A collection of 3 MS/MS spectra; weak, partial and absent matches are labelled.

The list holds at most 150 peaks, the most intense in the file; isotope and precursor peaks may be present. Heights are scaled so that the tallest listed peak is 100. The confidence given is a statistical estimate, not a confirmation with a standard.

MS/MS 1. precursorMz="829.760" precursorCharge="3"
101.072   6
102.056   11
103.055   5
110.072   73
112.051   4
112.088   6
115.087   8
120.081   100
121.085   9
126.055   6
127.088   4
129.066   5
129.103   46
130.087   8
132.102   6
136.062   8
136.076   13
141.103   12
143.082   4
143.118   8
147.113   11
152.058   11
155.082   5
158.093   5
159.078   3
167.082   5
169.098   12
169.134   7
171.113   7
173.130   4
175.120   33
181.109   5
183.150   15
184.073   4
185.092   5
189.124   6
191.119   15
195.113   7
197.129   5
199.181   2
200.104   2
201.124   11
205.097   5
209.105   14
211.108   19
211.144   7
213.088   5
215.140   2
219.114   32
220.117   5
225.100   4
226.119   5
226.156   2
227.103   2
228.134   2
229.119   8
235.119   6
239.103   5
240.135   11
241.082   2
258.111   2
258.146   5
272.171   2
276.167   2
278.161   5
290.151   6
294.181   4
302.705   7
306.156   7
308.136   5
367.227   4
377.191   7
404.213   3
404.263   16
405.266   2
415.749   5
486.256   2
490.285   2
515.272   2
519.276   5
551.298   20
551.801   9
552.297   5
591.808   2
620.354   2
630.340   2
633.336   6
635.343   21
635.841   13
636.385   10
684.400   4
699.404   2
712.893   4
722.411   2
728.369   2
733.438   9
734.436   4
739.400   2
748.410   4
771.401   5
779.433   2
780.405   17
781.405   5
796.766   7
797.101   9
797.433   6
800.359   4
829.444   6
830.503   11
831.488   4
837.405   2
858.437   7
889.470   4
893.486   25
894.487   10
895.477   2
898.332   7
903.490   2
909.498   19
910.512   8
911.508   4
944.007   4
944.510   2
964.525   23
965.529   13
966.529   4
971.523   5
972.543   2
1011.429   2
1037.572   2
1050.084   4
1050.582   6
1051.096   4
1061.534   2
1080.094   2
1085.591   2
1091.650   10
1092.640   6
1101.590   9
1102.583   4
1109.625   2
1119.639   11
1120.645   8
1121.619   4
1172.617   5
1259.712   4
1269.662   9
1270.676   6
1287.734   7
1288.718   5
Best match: FAAPSRPLS(ph)PLPAHALFNDKTR picked at isotope +1 - probable, 85%; FAAPS(ph)RPLSPLPAHALFNDKTR picked at isotope +1 - unlikely, 15%
Localization is not certain.
Marked peaks (best match):
175.120 y_1
276.167 y_2
404.263 y_3
633.336 y_5
780.405 y_6
893.486 y_7
964.525 y_8
1101.590 y_9
551.298 y_9^2
1172.617 y_10
635.343 y_11^2
219.114 b_2
290.151 b_3
630.340 b_6
158.093 y_1-NH3
1050.084 y_19-H3PO4^2
1085.591 y_20-H3PO4^2
909.498 b_9-H3PO4
1119.639 b_11-H3PO4
1287.734 b_13-H3PO4
712.893 b_14-H3PO4^2
748.410 b_15-H3PO4^2
191.119 a_2
796.766 parent-H3PO4^3
115.087 int AA-CO
141.103 int AP-CO
143.082 int AA
167.082 int PS-H2O
169.098 int AP
181.109 int AH-CO
183.150 int PL-CO
185.092 int PS
209.105 int AH
211.144 int PL
240.135 int AAP
306.156 int PAH
110.072 Imm-H
112.088 Imm-R-NH3
120.081 Imm-F
121.085 Imm-F iso1
220.117 b_2 iso1
405.266 y_3 iso1
551.801 y_9^2 iso1
635.841 y_11^2 iso1
781.405 y_6 iso1
797.101 parent-H3PO4^3 iso1
797.433 parent-H3PO4^3 iso2
894.487 y_7 iso1
965.529 y_8 iso1
966.529 y_8 iso2
1050.582 y_19-H3PO4^2 iso1
1120.645 b_11-H3PO4 iso1

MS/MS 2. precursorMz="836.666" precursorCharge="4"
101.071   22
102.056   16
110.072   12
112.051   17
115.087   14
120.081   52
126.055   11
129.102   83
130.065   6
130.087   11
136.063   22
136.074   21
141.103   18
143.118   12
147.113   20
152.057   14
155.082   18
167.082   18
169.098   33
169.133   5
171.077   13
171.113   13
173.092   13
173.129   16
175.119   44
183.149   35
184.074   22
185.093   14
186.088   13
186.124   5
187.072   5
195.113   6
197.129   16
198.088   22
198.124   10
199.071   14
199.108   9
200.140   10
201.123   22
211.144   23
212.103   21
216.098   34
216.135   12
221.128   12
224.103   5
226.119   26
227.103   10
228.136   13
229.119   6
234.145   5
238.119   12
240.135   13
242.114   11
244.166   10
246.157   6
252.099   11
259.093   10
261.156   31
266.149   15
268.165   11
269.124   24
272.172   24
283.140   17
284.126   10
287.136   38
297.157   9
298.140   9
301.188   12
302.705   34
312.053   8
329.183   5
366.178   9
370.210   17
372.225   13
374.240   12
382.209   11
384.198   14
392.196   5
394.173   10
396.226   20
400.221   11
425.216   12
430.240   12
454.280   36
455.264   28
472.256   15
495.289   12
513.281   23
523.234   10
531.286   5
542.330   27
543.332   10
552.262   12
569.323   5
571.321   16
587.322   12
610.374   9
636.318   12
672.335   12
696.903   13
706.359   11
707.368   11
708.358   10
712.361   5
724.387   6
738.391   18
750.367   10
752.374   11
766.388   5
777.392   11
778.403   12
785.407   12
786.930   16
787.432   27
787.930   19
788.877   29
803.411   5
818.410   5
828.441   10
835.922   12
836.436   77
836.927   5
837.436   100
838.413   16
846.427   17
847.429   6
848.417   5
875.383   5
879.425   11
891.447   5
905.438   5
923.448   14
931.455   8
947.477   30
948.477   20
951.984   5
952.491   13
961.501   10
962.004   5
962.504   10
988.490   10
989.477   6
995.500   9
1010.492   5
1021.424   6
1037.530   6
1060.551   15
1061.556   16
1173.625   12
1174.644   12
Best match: QSAPGSKPGQNTVAPIGTRPSTSNTAT(ph)NPALNK picked at isotope +1 - unlikely, 20%; QSAPGSKPGQNT(ph)VAPIGTRPSTSNTATNPALNK picked at isotope +1 - unlikely, 15%; QSAPGS(ph)KPGQNTVAPIGTRPSTSNTATNPALNK picked at isotope +1 - unlikely, 15%; QSAPGSKPGQNTVAPIGTRPS(ph)TSNTATNPALNK picked at isotope +1 - unlikely, 10%
Localization is not certain.
Marked peaks (best match):
147.113 y_1
261.156 y_2
374.240 y_3
542.330 y_5
1010.492 y_19^2
216.098 b_2
287.136 b_3
129.102 y_1-H2O
130.087 y_1-NH3
370.210 y_7-H3PO4^2
961.501 y_19-H3PO4^2
198.088 b_2-H2O
199.071 b_2-NH3
269.124 b_3-H2O
366.178 b_4-H2O
101.071 a_1
543.332 y_5 iso1
962.004 y_19-H3PO4^2 iso1
962.504 y_19-H3PO4^2 iso2

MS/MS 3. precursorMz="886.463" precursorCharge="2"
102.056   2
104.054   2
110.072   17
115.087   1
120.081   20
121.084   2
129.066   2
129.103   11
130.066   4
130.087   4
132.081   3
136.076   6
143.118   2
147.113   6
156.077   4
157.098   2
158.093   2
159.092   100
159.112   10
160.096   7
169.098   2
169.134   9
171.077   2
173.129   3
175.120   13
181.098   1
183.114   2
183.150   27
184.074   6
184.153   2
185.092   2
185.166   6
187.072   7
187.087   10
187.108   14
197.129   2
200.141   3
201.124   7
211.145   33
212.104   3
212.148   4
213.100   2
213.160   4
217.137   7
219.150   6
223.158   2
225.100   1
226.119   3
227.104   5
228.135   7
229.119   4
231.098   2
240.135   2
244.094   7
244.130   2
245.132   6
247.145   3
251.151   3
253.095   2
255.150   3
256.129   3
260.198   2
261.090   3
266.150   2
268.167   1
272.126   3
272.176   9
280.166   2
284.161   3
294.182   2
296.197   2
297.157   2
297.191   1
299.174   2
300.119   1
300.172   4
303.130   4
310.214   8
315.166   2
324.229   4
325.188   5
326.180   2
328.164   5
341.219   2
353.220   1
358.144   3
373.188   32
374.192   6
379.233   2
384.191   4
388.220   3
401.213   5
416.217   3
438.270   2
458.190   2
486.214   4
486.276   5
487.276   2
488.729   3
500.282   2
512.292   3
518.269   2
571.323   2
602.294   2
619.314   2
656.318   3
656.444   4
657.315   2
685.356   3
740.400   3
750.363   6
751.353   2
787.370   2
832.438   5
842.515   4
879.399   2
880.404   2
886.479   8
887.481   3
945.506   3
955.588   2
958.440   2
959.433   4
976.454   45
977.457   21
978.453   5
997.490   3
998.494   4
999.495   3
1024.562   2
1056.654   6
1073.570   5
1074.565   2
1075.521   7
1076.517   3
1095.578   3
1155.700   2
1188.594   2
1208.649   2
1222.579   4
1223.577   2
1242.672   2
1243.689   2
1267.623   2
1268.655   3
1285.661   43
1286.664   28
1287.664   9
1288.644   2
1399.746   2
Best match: SVWLPIVPEMTASNAR picked at isotope +1 - confident, 99%
Marked peaks:
175.120 y_1
518.269 y_5
619.314 y_6
750.363 y_7
879.399 y_8
976.454 y_9
488.729 y_9^2
1075.521 y_10
1285.661 y_12
187.108 b_2
373.188 b_3
486.276 b_4
158.093 y_1-NH3
602.294 y_6-NH3
958.440 y_9-H2O
959.433 y_9-NH3
169.098 b_2-H2O
159.112 a_2
169.134 int VP-CO
183.150 int LP-CO
185.166 int IV-CO
197.129 int VP
211.145 int LP
213.160 int IV
227.104 int PE
261.090 int EM
272.176 int WL-CO
300.172 int WL
310.214 int PIV
324.229 int LPI
358.144 int PEM
102.056 Imm-E
104.054 Imm-M
159.092 Imm-W
160.096 Imm-W iso1
184.153 int LP-CO iso1
212.148 int LP iso1
374.192 b_3 iso1
487.276 b_4 iso1
880.404 y_8 iso1
977.457 y_9 iso1
978.453 y_9 iso2
1076.517 y_10 iso1
1286.664 y_12 iso1
1287.664 y_12 iso2

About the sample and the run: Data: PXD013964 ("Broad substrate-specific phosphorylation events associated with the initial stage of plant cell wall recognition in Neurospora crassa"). Sample source (organism): Neurospora crassa. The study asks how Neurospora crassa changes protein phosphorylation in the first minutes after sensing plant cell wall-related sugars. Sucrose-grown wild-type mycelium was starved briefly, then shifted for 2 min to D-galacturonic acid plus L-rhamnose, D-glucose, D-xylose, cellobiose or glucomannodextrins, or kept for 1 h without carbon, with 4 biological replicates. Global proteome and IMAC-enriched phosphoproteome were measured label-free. Digest: trypsin. Spectra from Q Exactive.